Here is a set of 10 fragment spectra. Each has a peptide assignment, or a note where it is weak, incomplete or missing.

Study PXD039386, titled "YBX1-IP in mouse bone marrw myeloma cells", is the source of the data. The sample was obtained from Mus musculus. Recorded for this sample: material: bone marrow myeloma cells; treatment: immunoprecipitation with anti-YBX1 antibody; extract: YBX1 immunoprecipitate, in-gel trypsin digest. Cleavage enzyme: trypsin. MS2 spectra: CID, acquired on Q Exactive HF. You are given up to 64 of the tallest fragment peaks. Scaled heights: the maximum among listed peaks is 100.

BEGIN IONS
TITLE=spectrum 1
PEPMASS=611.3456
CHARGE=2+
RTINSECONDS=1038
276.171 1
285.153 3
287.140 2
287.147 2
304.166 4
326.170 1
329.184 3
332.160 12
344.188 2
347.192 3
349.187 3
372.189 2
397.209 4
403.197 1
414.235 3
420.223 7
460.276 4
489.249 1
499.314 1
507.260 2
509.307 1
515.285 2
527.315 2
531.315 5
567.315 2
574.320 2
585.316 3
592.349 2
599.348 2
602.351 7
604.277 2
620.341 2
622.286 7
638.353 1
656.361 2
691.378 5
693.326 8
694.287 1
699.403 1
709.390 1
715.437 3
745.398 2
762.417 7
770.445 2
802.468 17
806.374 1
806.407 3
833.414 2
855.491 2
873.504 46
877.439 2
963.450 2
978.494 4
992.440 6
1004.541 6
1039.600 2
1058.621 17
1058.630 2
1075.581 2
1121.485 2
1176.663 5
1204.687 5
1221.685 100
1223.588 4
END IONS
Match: YK[+57.0215]ASIAALEAK
ID confidence: 90%
Mods: carbamidomethylation on K2; Precursor error: +0.1 ppm; Intensity explained: 71%; Bonds covered: 10 of 10; From protein: Myosin-9 (Myh9, Q8VDD5)
Assignments:
329.184  y3-H2O
332.160  b2-NH3
347.192  y3
349.187  b2
403.197  b3-NH3
420.223  b3
460.276  y4
489.249  b4-H2O
507.260  b4
531.315  y5
592.349  a5
602.351  y6
620.341  b5
691.378  b6
715.437  y7
762.417  b7
802.468  y8
855.491  y9-H2O
873.504  y9
1004.541  b9
1058.621  y10
1075.581  b10
1221.685  parent

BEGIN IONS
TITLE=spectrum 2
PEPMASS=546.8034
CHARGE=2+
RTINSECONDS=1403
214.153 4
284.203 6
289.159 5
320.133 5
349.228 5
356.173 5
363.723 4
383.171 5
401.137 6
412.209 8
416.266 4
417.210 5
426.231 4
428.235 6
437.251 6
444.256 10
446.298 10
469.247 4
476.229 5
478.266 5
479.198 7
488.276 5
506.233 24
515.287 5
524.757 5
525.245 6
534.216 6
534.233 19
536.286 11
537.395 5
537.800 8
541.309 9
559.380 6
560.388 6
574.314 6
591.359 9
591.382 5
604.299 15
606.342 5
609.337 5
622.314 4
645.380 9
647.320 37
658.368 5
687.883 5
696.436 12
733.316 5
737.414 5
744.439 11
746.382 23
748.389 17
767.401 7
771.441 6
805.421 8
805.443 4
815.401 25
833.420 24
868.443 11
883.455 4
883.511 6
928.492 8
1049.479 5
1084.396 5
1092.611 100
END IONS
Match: EVGE[-18.0106]HLVSIK
ID confidence: 45%
Other possibilities: E[-18.0106]VGEHLVSIK, 45%
Same sequence; the site is what is uncertain.
From protein: Filamin-B (Flnb, Q80X90)
Assignments (top candidate):
417.210  b8^2+
437.251  internal-HLVS
446.298  y4
506.233  a5
534.233  b5
537.800  parent-H2O^2+
559.380  y5
647.320  b6
696.436  y6
746.382  b7
805.421  a8
815.401  b8-H2O
833.420  b8
928.492  b9-H2O
1092.611  parent

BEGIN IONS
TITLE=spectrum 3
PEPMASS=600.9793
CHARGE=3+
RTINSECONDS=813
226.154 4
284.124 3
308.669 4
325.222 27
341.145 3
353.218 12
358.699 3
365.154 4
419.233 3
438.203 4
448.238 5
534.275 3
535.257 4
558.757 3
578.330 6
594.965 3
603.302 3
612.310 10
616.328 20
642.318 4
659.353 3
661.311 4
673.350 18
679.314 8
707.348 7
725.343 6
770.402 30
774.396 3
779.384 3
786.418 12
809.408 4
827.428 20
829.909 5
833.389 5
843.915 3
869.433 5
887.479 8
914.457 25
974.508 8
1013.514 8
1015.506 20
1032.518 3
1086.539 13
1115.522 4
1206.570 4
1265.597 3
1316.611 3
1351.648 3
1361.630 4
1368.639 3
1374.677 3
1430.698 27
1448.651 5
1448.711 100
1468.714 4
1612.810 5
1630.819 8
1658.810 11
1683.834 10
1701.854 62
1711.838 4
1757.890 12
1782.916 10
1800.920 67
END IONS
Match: VAT[-18.0106]VPQHATSGPGPADVSK
ID confidence: 90%
Mods: dehydration on T3; Precursor error: -0.3 ppm; Intensity explained: 81%; Bonds covered: 15 of 18; From protein: Filamin-A (Flna, Q8BTM8)
Assignments:
226.154  a3
284.124  internal-PAD
308.669  y6^2+
325.222  a4
341.145  internal-GPAD
353.218  b4
448.238  y4
535.257  y12-NH3^2+
578.330  b6
594.965  parent-H2O^3+
603.302  y13-H2O^2+
612.310  y13^2+
616.328  y6
673.350  y7
770.402  y8
774.396  y16^2+
786.418  b8
809.408  y9-H2O
827.428  y9
887.479  b9
914.457  y10
974.508  b10
1013.514  b11-H2O
1015.506  y11
1086.539  y12
1206.570  y13-NH3
1351.648  y14
1430.698  y15-H2O
1448.711  y15
1468.714  b16
1612.810  y17-H2O
1630.819  y17
1683.834  y18-H2O
1701.854  y18
1800.920  parent

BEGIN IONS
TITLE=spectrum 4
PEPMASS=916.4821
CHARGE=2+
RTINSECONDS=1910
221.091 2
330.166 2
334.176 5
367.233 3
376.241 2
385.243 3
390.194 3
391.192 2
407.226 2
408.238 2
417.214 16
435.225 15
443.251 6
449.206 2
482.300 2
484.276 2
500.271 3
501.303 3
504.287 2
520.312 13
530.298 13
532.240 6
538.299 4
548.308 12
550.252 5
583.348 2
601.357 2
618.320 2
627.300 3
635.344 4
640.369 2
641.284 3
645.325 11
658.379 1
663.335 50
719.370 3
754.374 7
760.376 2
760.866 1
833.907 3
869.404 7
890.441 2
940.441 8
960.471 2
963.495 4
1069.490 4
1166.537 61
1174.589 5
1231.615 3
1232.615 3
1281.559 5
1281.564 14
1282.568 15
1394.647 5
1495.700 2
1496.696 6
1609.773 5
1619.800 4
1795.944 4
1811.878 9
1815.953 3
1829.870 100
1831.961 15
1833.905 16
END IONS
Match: VIVSTTGPNPFNTLTDR
ID confidence: 90%
Mods: none; Precursor error: +1.1 ppm; Intensity explained: 10%; Bonds covered: 8 of 16; From protein: Alpha-adducin (Add1, Q9QYC0)
Assignments:
391.192  y3
482.300  b5-H2O
504.287  y4
583.348  b6-H2O
601.357  b6
640.369  b7-H2O
658.379  b7
719.370  y6
760.866  y14^2+
963.495  y8
1174.589  y10
1231.615  y11
1232.615  y11 13C
1619.800  y15
1831.961  parent

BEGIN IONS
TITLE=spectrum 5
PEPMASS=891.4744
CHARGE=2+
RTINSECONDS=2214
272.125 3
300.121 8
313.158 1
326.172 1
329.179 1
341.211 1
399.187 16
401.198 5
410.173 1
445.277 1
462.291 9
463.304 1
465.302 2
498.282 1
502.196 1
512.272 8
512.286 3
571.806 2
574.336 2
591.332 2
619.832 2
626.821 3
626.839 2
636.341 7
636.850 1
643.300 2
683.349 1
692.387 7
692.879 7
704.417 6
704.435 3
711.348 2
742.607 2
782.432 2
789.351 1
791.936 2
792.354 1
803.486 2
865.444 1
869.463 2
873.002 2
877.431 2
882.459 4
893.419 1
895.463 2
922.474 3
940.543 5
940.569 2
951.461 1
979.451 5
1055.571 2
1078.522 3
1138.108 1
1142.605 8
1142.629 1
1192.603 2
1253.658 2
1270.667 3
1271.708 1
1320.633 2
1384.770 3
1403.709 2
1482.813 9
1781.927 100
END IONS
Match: [+27.9949]-GDVVLQSDHVIETLTK
ID confidence: 85%
Mods: formylation on the N-terminus; Precursor error: +7.6 ppm; Intensity explained: 68%; Bonds covered: 11 of 15; From protein: Unconventional myosin-Ic (Myo1c, Q9WTI7)
Assignments:
272.125  a3
300.121  b3
329.179  internal-LQS
399.187  b4
462.291  y4
512.272  b5
571.806  y10^2+
591.332  y5
704.417  y6
711.348  b13^2+
782.432  y14-H2O^2+
803.486  y7
882.459  parent-H2O^2+
940.543  y8
979.451  b9
1055.571  y9
1078.522  b10
1142.605  y10
1270.667  y11
1320.633  b12
1482.813  y13
1781.927  parent

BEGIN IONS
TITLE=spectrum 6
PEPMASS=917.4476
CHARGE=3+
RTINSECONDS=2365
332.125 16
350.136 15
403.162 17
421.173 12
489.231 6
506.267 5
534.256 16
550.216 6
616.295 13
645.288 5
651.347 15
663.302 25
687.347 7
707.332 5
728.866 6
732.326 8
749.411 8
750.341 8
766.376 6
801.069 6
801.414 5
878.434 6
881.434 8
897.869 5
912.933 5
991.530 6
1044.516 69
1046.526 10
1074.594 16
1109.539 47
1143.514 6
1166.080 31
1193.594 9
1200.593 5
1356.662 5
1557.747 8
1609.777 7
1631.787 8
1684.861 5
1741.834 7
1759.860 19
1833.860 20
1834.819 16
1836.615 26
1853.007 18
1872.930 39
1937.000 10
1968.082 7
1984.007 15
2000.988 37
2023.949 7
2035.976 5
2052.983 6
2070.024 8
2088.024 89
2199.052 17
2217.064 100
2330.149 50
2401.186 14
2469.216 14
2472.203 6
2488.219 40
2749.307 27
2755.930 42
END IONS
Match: DFSALESQLQDTQELLQEEN[+0.9840]RQK
ID confidence: 35%
Other possibilities: DFSALESQLQDTQ[+0.9840]ELLQEENRQK, 20%; DFSALESQLQDTQELLQ[+0.9840]EENRQK, 10%; DFSALESQLQDTQELLQEENRQ[+0.9840]K, 5%
Same sequence; the site is what is uncertain.
Assignments (top candidate):
332.125  b3-H2O
350.136  b3
403.162  b4-H2O
421.173  b4
534.256  b5
645.288  b6-H2O
663.302  b6
732.326  b7-H2O
801.069  y20^3+
1044.516  y17^2+
1631.787  y13
1741.834  y14-H2O
1759.860  y14
1872.930  y15
2000.988  y16
2070.024  y17-H2O
2088.024  y17
2199.052  y18-H2O
2217.064  y18
2330.149  y19
2401.186  y20
2488.219  y21

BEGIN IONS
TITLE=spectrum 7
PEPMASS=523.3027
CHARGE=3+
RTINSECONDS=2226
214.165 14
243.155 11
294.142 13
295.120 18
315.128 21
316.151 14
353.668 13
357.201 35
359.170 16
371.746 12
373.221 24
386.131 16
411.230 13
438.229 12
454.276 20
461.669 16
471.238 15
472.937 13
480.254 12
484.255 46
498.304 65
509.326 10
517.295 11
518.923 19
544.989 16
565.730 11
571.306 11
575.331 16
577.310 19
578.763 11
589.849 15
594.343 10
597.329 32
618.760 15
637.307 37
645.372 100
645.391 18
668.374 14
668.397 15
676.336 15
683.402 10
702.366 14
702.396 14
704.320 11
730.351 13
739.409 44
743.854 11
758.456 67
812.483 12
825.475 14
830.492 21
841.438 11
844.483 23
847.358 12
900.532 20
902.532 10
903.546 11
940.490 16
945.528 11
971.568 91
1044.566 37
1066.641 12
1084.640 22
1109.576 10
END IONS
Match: [+57.0215]-AINQIAAALFTIHK
ID confidence: 75%
Assignments:
484.255  b4
498.304  y4
517.295  parent-H2O^3+
645.372  y5
668.374  b6
702.396  b13-H2O^2+
739.409  b7
758.456  y6
900.532  y8
971.568  y9
1066.641  y10-H2O

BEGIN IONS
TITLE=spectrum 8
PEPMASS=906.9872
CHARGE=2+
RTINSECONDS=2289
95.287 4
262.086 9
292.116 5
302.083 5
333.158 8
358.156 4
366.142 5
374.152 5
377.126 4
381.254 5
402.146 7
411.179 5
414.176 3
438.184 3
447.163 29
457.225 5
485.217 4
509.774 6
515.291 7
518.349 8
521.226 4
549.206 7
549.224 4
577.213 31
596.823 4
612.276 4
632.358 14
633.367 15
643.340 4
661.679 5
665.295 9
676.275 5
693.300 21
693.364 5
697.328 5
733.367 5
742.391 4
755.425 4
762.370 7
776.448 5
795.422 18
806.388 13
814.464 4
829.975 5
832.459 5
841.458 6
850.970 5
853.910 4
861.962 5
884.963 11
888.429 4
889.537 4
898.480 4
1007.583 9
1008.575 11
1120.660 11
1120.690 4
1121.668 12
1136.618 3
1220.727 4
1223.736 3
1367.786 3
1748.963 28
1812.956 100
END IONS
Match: [+57.0215]-GM[+15.9949]GGAFVLVLYDEIKK
ID confidence: 40%
Assignments:
262.086  b2
333.158  internal-GGAF
447.163  b5
521.226  internal-LYDE
632.358  y5
693.300  b7
742.391  b8-CH4SO
776.448  y14^2+
795.422  y6
806.388  b8
841.458  y15-NH3^2+
898.480  parent-NH3^2+
1007.583  y8
1120.660  y9
1121.668  y9 13C
1812.956  parent

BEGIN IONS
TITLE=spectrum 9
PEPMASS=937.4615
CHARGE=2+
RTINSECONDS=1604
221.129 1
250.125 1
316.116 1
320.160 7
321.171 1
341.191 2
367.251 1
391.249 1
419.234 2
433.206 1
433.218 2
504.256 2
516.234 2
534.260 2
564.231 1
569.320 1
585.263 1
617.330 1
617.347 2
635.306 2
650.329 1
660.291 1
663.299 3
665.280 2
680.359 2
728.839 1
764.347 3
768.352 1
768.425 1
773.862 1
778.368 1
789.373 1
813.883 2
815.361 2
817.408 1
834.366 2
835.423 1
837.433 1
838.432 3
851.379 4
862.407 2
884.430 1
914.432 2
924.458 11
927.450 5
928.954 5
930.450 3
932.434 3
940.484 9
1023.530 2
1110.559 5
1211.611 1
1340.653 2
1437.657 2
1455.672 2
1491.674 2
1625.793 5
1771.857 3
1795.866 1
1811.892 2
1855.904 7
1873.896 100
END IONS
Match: TFAVDETSVSGYIYH[+57.0215]K
ID confidence: 75%
Assignments:
221.129  a2
320.160  b3
341.191  y2
419.234  b4
433.206  internal-FAVD
504.256  y3
534.260  b5
617.347  y4
635.306  a6
663.299  b6
764.347  b7
837.433  y6
851.379  b8
924.458  y7
928.954  parent-NH3^2+
932.434  b9-H2O
1023.530  y8
1110.559  y9
1211.611  y10
1340.653  y11
1437.657  y12-H2O
1455.672  y12
1625.793  y14
1873.896  parent

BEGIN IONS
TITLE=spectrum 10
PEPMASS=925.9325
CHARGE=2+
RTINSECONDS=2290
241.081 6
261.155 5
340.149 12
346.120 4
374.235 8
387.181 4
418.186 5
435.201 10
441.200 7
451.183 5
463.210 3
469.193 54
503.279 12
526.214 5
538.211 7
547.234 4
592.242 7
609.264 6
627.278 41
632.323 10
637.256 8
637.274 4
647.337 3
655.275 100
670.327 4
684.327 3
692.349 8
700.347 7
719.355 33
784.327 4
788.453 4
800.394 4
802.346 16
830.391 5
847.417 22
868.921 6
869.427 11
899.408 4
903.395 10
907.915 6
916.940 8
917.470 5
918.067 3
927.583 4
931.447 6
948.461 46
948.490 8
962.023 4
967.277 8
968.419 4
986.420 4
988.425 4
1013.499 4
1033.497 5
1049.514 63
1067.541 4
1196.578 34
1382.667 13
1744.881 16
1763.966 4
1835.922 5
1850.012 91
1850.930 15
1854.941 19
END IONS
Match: [-18.0106]-EVEEWFTTQSEELNK
ID confidence: 75%
Assignments:
261.155  y2
340.149  b3
374.235  y3
435.201  internal-WFT
441.200  a4
451.183  b4-H2O
469.193  b4
503.279  y4
592.242  internal-EEWF
627.278  a5
632.323  y5
637.256  b5-H2O
655.275  b5
719.355  y6
784.327  b6-H2O
802.346  b6
830.391  y7-NH3
847.417  y7
903.395  b7
931.447  y8-NH3
948.461  y8
986.420  b8-H2O
1049.514  y9
1196.578  y10
1382.667  y11